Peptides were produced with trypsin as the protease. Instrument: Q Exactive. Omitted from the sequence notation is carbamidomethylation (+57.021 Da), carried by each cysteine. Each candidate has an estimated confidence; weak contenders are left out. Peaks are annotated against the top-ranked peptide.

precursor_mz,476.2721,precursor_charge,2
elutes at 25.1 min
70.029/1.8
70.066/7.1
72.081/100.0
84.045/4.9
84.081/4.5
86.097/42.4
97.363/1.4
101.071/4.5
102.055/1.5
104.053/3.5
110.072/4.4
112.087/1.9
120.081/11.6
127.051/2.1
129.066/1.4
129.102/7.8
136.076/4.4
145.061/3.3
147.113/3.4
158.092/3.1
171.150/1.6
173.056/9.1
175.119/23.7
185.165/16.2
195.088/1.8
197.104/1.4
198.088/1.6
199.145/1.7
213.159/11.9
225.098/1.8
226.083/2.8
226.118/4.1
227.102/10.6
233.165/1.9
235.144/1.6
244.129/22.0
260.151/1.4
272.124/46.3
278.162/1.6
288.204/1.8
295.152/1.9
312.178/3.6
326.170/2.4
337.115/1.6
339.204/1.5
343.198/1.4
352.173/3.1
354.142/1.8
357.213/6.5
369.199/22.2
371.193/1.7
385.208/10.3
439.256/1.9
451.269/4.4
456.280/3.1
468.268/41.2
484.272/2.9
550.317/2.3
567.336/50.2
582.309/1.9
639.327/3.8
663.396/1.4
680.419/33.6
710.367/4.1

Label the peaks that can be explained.
175.119 is y1, 312.178 is y2, 369.199 is y3, 468.268 is y4, 567.336 is y5, 680.419 is y6, 173.056 is b2, 272.124 is b3, 385.208 is b4, 484.272 is b5, 158.092 is y1-NH3, 295.152 is y2-NH3, 352.173 is y3-NH3, 663.396 is y6-NH3, 145.061 is a2, 244.129 is a3, 357.213 is a4, 456.280 is a5, 171.150 is int VV-CO, 185.165 is int VI-CO, 195.088 is int GH, 199.145 is int VV, 213.159 is int VI, 72.081 is imm(V), 86.097 is imm(L/I), 110.072 is imm(H), 112.087 is imm(R-NH3)

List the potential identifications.
N(deam)GVIVVGHR (prob. 98%)

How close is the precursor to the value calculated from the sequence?
Using the theoretical m/z of 476.2722, one obtains an error of -0.1 ppm.

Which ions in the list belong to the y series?
y1, y2, y3, y4, y5 and y6.

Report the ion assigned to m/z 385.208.
m/z 385.208: b4, the first 4 residues (NGVI), charge 1+.